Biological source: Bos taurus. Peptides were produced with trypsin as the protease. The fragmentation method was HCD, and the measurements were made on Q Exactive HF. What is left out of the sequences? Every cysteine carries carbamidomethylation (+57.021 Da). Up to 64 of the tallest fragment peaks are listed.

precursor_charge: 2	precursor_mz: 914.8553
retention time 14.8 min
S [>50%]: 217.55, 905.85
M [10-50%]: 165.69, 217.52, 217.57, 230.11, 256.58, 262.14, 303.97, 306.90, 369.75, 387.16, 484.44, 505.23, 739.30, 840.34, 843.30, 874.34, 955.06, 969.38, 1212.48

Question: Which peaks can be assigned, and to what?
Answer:
precursor-H2O 2+ 905.85
y6 739.30
y10 1212.48
y7 840.34
a2 230.11
y8 969.38
y2 262.14
b3 387.16
y4 505.23
b7-NH3 843.30

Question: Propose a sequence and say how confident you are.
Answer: QEETENEETSM(ox)NEDK
Chance of being right: 99%